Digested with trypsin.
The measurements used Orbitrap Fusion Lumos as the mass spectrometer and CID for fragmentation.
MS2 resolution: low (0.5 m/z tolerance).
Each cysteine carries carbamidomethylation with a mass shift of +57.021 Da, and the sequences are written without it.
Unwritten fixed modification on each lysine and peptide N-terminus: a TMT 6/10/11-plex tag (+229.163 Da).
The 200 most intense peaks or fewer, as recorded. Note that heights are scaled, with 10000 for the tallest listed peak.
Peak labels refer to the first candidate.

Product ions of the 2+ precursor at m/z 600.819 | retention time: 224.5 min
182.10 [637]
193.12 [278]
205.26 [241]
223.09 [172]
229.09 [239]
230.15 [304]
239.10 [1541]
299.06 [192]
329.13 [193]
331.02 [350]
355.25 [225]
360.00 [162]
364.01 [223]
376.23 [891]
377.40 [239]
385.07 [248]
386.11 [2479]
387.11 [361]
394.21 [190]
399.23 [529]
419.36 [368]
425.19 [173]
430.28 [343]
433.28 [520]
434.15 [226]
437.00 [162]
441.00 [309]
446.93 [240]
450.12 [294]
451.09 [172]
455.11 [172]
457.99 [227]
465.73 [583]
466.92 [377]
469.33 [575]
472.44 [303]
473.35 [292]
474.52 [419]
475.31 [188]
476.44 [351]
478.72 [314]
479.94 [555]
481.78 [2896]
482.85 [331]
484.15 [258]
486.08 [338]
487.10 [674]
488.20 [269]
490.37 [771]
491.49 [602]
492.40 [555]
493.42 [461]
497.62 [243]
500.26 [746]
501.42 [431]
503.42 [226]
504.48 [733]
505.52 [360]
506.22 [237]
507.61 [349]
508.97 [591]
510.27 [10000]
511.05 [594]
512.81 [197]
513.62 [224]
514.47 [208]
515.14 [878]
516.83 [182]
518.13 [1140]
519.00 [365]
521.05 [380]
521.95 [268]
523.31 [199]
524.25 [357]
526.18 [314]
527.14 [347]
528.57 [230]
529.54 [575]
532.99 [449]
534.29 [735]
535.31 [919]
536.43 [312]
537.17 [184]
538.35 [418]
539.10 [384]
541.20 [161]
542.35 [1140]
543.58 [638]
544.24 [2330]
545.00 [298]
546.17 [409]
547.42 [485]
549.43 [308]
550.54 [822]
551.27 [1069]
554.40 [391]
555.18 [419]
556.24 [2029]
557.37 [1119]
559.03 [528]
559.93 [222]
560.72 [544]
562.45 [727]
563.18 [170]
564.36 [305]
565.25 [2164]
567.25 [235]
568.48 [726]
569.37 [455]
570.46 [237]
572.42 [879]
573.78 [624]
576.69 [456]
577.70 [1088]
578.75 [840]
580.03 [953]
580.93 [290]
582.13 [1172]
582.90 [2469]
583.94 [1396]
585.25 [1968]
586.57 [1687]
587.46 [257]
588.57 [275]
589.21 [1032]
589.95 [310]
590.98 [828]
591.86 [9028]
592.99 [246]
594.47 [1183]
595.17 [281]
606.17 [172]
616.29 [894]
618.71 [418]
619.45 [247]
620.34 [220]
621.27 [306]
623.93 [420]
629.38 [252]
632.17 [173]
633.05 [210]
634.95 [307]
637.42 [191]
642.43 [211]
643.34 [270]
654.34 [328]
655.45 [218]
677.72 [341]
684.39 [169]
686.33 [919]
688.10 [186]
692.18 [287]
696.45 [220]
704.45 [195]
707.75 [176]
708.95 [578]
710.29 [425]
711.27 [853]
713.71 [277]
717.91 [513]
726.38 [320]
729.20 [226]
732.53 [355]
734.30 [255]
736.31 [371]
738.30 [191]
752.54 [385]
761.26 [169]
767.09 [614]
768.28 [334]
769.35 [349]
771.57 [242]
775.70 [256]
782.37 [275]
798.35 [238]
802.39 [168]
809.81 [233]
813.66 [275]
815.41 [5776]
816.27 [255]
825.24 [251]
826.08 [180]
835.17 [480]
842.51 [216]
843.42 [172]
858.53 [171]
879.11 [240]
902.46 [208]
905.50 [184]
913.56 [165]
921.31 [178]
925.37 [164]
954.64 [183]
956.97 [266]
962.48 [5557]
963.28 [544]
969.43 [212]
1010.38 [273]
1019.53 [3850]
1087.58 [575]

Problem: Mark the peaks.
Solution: y1 +Y (182.10), y2 +G (239.10), y3 +F (386.11), y4 +E (515.14), y5 +T (616.29), b3 +ELL (585.25), b4 +T (686.33), b5 +E (815.41), b6 +F (962.48), b7 +G (1019.53), y6-H2O (711.27), prec-H2O++ (591.86), y3 isotope (387.11), b5 isotope (816.27)

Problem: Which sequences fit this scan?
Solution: {"ELLTEFGY": "95%"}

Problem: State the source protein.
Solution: Elongation factor Tu, mitochondrial (Tufm, P85834), residues 201 to 208 (other genes whose proteins hold it: 1).